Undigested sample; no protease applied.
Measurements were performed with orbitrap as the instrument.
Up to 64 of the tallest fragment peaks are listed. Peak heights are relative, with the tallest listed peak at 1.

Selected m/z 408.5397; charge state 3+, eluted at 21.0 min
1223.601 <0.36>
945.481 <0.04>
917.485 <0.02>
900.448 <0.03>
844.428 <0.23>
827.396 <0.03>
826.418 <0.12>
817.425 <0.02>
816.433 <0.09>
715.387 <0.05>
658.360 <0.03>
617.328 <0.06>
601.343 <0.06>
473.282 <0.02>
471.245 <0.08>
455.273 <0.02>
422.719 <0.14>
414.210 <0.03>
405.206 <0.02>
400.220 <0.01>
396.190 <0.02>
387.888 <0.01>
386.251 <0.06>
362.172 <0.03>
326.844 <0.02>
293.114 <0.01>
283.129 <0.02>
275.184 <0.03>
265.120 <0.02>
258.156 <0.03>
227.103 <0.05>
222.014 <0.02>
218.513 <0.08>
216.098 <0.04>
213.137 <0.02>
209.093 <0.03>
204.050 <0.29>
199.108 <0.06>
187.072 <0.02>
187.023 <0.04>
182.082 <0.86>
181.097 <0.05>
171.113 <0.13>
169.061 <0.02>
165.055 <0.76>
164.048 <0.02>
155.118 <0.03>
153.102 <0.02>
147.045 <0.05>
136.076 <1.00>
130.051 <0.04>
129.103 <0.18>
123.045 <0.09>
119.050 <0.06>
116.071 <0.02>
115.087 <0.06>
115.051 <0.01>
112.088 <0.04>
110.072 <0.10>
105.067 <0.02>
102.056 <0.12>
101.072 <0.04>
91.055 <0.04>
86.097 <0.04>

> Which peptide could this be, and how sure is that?
RTKSQGGEPTY (0.99)

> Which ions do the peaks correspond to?
101.07 (immonium Q) | 102.06 (immonium E) | 112.09 (immonium R-NH3) | 115.05 (internal-GG) | 136.08 (immonium Y) | 169.06 (internal-GE-H2O) | 171.11 (internal-PT-CO) | 181.10 (internal-PT-H2O) | 182.08 (y1) | 187.07 (internal-GE) | 199.11 (internal-PT) | 209.09 (internal-EP-H2O) | 216.10 (internal-SQ) | 227.10 (internal-EP) | 258.16 (b2) | 265.12 (y2-H2O) | 283.13 (y2) | 362.17 (y3-H2O) | 386.25 (b3) | 414.21 (b8-NH3++) | 422.72 (b8++) | 455.27 (b4-H2O) | 471.25 (b9++) | 473.28 (b4) | 601.34 (b5) | 658.36 (b6) | 715.39 (b7) | 816.43 (a8) | 826.42 (b8-H2O) | 827.40 (b8-NH3) | 844.43 (b8) | 1223.60 (p)

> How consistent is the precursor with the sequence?
theoretical_mz=408.5387; error=+2.5 ppm.